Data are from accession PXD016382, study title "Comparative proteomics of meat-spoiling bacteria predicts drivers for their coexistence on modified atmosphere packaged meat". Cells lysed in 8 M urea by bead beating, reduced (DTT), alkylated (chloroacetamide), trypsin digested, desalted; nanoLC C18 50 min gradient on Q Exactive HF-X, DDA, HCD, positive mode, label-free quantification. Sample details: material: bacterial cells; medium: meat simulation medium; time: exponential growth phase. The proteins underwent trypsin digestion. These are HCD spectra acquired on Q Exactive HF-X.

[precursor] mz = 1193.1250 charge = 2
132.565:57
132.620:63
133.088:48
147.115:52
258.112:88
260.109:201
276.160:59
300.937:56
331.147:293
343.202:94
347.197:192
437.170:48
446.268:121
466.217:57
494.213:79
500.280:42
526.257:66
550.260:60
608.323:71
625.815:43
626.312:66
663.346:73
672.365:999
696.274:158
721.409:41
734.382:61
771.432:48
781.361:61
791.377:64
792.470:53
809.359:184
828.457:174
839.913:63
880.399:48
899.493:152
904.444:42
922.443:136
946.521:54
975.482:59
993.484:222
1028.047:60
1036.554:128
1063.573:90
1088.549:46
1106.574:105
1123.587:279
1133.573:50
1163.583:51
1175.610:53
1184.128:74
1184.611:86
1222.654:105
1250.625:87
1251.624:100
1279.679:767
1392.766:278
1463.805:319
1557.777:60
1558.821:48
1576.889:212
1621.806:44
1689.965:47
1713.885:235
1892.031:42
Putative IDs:
* MQAYSDILAIGVSHAGVPEVAEK - firm, 99%
Mods: none
Formula: C105H169N27O34S
Monoisotopic mass: 2384.2046 Da
Precursor mass error: +12.9 ppm
Bonds covered: 19 of 22
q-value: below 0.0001
Neutral mass: 2384.235 Da
What each peak is:
132.565:57 = ?
132.620:63 = ?
133.088:48 = ?
147.115:52 = y1
258.112:88 = ?
260.109:201 = b2
276.160:59 = y2
300.937:56 = ?
331.147:293 = b3
343.202:94 = ?
347.197:192 = y3
437.170:48 = AYSD internal
446.268:121 = y4
466.217:57 = a4
494.213:79 = b4
500.280:42 = ?
526.257:66 = PEVAE internal
550.260:60 = ?
608.323:71 = ?
625.815:43 = ?
626.312:66 = ?
663.346:73 = ?
672.365:999 = y6
696.274:158 = b6
721.409:41 = ?
734.382:61 = ?
771.432:48 = y7
781.361:61 = a7
791.377:64 = ?
792.470:53 = ?
809.359:184 = b7
828.457:174 = y8
839.913:63 = ?
880.399:48 = ?
899.493:152 = y9
904.444:42 = ?
922.443:136 = b8
946.521:54 = y19^2
975.482:59 = b9-H2O
993.484:222 = b9
1028.047:60 = y20^2
1036.554:128 = y10
1063.573:90 = y21^2
1088.549:46 = b10-H2O
1106.574:105 = b10
1123.587:279 = y11
1133.573:50 = ?
1163.583:51 = b11
1175.610:53 = ?
1184.128:74 = prec-H2O^2
1184.611:86 = prec-NH3^2
1222.654:105 = y12
1250.625:87 = ?
1251.624:100 = ?
1279.679:767 = y13
1392.766:278 = y14
1463.805:319 = y15
1557.777:60 = b15
1558.821:48 = ?
1576.889:212 = y16
1621.806:44 = ?
1689.965:47 = y17
1713.885:235 = b17
1892.031:42 = y19